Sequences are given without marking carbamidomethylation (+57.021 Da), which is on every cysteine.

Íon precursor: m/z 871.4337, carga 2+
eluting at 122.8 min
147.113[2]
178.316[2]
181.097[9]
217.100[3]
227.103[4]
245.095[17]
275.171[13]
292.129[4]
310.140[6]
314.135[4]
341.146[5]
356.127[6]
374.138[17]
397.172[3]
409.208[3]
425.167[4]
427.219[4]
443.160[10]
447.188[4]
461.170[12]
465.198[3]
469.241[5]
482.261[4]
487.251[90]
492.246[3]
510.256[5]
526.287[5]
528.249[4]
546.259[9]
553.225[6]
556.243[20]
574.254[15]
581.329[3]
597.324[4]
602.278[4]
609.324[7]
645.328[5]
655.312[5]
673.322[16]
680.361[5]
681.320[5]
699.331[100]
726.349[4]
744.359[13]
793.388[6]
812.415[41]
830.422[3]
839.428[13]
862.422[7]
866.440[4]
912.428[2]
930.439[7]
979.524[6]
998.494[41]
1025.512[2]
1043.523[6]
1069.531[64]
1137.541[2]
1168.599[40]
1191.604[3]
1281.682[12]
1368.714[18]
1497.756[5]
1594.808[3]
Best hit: M(ox)PESLVAWLPDPDGAK
Assignment confidence: strong, 90%
Modified residues: oxidation on M1; Chemical formula: C78H120N18O25S; Theoretical neutral mass: 1740.8393 Da; Precursor mass error: +7.8 ppm; Measured neutral mass: 1740.853 Da; Order taken from the database: P12-D13, G14-A15
Fragment matches: 147.113 (y1) | 181.097 (b2-CH4SO) | 217.100 (a2) | 227.103 (internal PE) | 245.095 (b2) | 275.171 (y3) | 310.140 (b3-CH4SO) | 314.135 (internal PES) | 341.146 (internal PDGA) | 356.127 (b3-H2O) | 374.138 (b3) | 397.172 (b4-CH4SO) | 425.167 (internal PDPD) | 427.219 (internal PESL) | 443.160 (b4-H2O) | 461.170 (b4) | 469.241 (y5-H2O) | 487.251 (y5) | 510.256 (b5-CH4SO) | 526.287 (internal PESLV) | 546.259 (a5) | 553.225 (internal PDPDGA) | 556.243 (b5-H2O) | 574.254 (b5) | 597.324 (internal PESLVA) | 602.278 (y6) | 609.324 (b6-CH4SO) | 645.328 (a6) | 655.312 (b6-H2O) | 673.322 (b6) | 680.361 (b7-CH4SO) | 681.320 (y7-H2O) | 699.331 (y7) | 726.349 (b7-H2O) | 744.359 (b7) | 812.415 (y8) | 839.428 (p-CH4SO^2) | 862.422 (p-H2O^2) | 866.440 (b8-CH4SO) | 912.428 (b8-H2O) | 930.439 (b8) | 979.524 (b9-CH4SO) | 998.494 (y9) | 1025.512 (b9-H2O) | 1043.523 (b9) | 1069.531 (y10) | 1168.599 (y11) | 1191.604 (b11-CH4SO) | 1281.682 (y12) | 1368.714 (y13) | 1497.756 (y14) | 1594.808 (y15)

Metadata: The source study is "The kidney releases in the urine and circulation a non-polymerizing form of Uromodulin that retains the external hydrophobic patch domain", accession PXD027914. Sample conditions: organism: Homo sapiens; method: Orbitrap Fusion Lumos, trypsin digest, EThcD. Peptides were generated by digestion with trypsin. Which fragmentation method? HCD.